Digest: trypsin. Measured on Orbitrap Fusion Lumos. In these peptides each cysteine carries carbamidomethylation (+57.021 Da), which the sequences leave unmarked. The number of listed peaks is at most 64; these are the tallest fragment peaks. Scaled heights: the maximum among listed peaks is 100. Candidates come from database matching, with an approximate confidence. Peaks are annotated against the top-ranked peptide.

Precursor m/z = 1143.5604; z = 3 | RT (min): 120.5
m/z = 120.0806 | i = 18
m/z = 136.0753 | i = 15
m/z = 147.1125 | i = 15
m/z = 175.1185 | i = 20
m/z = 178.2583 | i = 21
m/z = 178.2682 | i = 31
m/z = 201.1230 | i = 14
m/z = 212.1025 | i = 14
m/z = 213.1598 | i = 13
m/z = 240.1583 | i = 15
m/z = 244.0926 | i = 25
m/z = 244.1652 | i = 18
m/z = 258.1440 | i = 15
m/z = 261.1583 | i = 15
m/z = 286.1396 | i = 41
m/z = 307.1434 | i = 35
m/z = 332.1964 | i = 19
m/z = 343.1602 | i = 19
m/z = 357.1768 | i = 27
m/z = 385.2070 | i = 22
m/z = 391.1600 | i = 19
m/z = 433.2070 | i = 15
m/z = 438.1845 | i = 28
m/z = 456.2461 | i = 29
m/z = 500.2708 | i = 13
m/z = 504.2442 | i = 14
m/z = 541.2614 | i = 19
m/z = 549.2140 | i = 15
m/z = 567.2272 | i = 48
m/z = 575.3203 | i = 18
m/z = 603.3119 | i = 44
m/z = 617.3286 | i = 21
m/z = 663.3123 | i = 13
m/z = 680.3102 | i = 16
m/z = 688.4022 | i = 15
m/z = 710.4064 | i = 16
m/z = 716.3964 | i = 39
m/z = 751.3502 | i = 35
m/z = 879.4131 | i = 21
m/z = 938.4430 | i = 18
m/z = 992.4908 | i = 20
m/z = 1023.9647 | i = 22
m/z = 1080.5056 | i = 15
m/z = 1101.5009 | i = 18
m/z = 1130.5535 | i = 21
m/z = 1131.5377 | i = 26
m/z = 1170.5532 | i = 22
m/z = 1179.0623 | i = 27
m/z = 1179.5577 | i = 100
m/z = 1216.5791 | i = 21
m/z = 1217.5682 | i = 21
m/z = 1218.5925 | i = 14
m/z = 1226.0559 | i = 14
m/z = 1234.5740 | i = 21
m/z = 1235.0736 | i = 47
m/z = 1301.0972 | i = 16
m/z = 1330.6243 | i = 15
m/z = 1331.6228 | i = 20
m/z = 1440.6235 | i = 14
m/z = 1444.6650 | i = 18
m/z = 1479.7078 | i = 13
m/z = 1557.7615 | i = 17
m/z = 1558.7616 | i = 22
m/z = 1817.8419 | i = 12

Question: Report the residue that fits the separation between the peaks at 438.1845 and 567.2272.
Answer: Measured gap 129.0427 versus residue mass 129.0426: a match to glutamate (E).

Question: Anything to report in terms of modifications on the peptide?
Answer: The answer is no.

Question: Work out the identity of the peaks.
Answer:
567.2272: y4
1235.0736: y21-NH3 2+ isotope
603.3119: b6
286.1396: b3
716.3964: b7
307.1434: y2
751.3502: y6
456.2461: b5
438.1845: y3
1179.0623: y20 2+
357.1768: internal LDQ
244.0926: internal DQ
385.2070: b4
1558.7616: y13 isotope
1170.5532: y20-NH3 2+
1234.5740: y21-NH3 2+
879.4131: y7
1216.5791: y10
992.4908: y8
1331.6228: y11 isotope
343.1602: internal IND
332.1964: internal AFL
541.2614: internal PTIND
120.0806: F immonium
1444.6650: y12
575.3203: a6
1557.7615: y13
680.3102: y5
1330.6243: y11
261.1583: internal FL
147.1125: y1
549.2140: y4-H2O
688.4022: a7
258.1440: a3
213.1598: internal IV

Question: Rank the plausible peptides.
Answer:
1. GDIVAFLLDQPTINDCVLNNSHLQAIEMCK 99%

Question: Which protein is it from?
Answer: Oxysterol-binding protein homolog 1 (SWH1, P35845), residues 110 to 139.

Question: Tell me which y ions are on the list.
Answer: y1, y2, y3, y4, y5, y6, y7, y8, y10, y11, y12, y13 and y20.